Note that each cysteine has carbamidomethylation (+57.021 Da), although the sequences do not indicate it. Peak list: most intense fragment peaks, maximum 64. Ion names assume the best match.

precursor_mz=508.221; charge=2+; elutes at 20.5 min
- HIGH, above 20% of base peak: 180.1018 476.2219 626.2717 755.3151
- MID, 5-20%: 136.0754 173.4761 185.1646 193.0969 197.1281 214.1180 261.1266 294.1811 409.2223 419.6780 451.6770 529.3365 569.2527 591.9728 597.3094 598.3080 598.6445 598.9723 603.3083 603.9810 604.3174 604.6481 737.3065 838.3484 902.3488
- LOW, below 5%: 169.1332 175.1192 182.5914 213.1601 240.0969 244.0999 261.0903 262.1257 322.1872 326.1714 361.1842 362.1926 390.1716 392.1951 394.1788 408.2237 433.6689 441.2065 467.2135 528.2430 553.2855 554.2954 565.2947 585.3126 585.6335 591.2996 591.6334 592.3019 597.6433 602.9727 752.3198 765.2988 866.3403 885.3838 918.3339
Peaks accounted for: y1 +R 175.1192, y2 +F 322.1872, y3 +S 409.2223, y4 +C 569.2527, y5 +G 626.2717, y6 +E 755.3151, y7 +M[Oxidation] 902.3488, y7++ 451.6770, b2 +LM[Oxidation] 261.1266, b3 +E 390.1716, y3-NH3 392.1951, y6-H2O 737.3065, y7-CH4SO 838.3484, y7-CH4SO++ 419.6780, b2-CH4SO 197.1281, b3-CH4SO 326.1714, p-CH4SO++ 476.2219
Top hit: LM[Oxidation]EGCSFR
ID confidence: very high
PTMs: oxidation on M2
Chemical formula: C41H66N12O14S2
Calculated mass: 1014.4263 Da
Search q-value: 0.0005
Order taken from the database: none

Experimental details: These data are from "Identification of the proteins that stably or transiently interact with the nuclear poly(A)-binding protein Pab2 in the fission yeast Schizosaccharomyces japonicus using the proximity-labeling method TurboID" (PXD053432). Sample species: Schizosaccharomyces japonicus. Cells lysed in RIPA buffer; biotinylated proteins captured on streptavidin beads, trypsin-digested, desalted on SOLAµ plates; label-free nanoLC-MS/MS (Easy-nLC 1200, 60-min C18 gradient) on Orbitrap Fusion; MaxQuant search. Sample details: material: vegetative cells; genotype: parental strain (untagged); treatment: no bait (parental control); extract: streptavidin enrichment of biotinylated proteins. Enzyme: trypsin. Fragment spectra were generated by HCD and measured on Orbitrap Fusion.